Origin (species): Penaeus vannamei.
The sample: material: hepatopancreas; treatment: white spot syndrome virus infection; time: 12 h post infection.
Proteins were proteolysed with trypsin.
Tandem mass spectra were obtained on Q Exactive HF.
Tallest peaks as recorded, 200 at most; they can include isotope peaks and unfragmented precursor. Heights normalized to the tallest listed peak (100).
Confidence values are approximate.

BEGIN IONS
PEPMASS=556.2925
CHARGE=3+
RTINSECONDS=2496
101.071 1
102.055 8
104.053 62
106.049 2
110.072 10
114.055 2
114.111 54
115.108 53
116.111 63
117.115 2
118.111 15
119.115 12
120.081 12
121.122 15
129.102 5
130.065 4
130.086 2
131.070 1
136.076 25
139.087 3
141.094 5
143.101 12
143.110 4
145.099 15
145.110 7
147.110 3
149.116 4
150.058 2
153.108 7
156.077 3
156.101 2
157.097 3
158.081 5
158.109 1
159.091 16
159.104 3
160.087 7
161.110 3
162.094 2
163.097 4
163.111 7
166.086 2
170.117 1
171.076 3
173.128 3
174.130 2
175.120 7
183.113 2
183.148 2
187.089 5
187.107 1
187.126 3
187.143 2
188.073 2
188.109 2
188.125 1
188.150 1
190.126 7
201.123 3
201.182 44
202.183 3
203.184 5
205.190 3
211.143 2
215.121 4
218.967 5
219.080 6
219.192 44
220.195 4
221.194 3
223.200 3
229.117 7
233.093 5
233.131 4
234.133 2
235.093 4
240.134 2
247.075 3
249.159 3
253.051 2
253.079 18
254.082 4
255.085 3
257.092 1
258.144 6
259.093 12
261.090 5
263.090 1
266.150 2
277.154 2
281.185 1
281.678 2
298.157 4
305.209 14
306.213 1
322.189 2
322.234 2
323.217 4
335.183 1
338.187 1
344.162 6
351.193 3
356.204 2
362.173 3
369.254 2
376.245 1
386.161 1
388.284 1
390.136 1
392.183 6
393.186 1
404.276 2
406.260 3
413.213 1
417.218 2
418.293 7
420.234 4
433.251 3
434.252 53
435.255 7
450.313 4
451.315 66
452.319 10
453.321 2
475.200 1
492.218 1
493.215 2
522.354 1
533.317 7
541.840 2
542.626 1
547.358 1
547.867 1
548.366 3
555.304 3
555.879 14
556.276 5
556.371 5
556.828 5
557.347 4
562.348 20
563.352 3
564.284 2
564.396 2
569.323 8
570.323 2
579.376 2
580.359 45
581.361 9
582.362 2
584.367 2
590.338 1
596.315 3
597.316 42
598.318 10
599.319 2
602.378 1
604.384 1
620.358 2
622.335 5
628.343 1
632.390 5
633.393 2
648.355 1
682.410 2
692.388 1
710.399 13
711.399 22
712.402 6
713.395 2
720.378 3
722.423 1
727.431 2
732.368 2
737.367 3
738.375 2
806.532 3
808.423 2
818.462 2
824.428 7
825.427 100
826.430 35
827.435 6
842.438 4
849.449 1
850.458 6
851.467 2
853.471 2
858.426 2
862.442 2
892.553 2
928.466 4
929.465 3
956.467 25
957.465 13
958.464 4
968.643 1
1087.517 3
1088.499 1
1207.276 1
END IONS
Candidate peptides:
1. [iTRAQ8plex]-EYLDMMEK[iTRAQ8plex] | confident, 99%
Explained intensity: 61% | Backbone bonds with an ion: 7 of 7 | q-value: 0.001 | Source protein: Dystonin (C7M84_001424, A0A423TTR8) | Location: 175-182 | Protein's organism: Penaeus vannamei | Observed mass: 1665.856 Da
Fragment assignments: 102.055 (imm. E); 104.053 (imm. M); 114.111 (reporter); 115.108 (reporter); 116.111 (reporter); 117.115 (reporter); 118.111 (reporter); 119.115 (reporter); 121.122 (reporter); 136.076 (imm. Y); 201.123 (int(LD-CO)); 219.080 (int(DM-CO)); 229.117 (int(LD)); 233.093 (int(ME-CO)); 235.093 (int(MM-CO)); 247.075 (int(DM)); 249.159 (int(YL-CO)); 261.090 (int(ME)); 263.090 (int(MM)); 277.154 (int(YL)); 281.678 (y2-H2O^2); 356.204 (y3^2); 392.183 (int(YLD)); 393.186 (int(YLD) isotope); 406.260 (a1); 413.213 (y4-NH3^2); 434.252 (b1); 435.255 (b1 isotope); 451.315 (y1); 452.319 (y1 isotope); 453.321 (y1 2nd isotope); 562.348 (y2-H2O); 563.352 (y2-H2O isotope); 569.323 (a2); 570.323 (a2 isotope); 580.359 (y2); 581.361 (y2 isotope); 582.362 (y2 2nd isotope); 597.316 (b2); 598.318 (b2 isotope); 599.319 (b2 2nd isotope); 682.410 (a3); 692.388 (b3-H2O); 710.399 (b3); 711.399 (y3); 712.402 (y3 isotope); 824.428 (y4-H2O); 825.427 (b4); 826.430 (b4 isotope); 827.435 (b4 2nd isotope); 842.438 (y4); 928.466 (a5); 929.465 (a5 isotope); 956.467 (b5); 957.465 (b5 isotope); 958.464 (b5 2nd isotope)